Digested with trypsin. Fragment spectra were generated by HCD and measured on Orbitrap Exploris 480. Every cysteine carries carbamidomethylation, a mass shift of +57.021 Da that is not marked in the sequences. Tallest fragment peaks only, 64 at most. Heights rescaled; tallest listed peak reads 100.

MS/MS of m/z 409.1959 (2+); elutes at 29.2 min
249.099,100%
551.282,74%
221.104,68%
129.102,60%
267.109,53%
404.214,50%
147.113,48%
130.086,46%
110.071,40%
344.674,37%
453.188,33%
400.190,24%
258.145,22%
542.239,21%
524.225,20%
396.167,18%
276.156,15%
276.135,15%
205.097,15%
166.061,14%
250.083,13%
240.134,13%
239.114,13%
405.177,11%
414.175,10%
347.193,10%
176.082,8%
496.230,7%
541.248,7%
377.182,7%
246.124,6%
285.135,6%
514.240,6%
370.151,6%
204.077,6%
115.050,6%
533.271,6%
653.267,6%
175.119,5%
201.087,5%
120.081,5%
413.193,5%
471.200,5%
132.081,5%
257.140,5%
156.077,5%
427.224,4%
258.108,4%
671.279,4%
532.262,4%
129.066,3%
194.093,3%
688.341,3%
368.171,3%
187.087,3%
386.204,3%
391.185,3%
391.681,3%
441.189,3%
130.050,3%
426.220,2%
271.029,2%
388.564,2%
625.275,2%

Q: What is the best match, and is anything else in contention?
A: EHFGAEK (99%)

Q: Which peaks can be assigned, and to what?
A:
mz,ion
249.099,b2-H2O
551.282,y5
129.102,y1-H2O
267.109,b2
404.214,y4
147.113,y1
130.086,y1-NH3
110.071,immonium H
344.674,y6(2+)
453.188,b4-H2O
400.190,parent-H2O(2+)
258.145,y2-H2O
542.239,b5
524.225,b5-H2O
396.167,b3-H2O
276.156,y2
276.135,internal FGA
205.097,internal FG
239.114,a2
405.177,internal FGAE
414.175,b3
347.193,y3
285.135,internal HF
514.240,a5
533.271,y5-H2O
653.267,b6-H2O
201.087,internal AE
120.081,immonium F
413.193,internal HFGA
471.200,b4
257.140,internal HF-CO
258.108,internal GAE
671.279,b6
129.066,internal GA
688.341,y6
386.204,y4-H2O

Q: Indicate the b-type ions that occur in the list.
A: b2, b3, b4, b5 and b6.

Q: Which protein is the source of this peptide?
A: Acetylornithine aminotransferase (argD, A0A857DKM6), residues 129 to 135.

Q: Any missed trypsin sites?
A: The peptide contains none.

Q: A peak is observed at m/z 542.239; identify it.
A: At m/z 542.239 the ion is b5, which denotes the first 5 residues (EHFGA), charge 1+.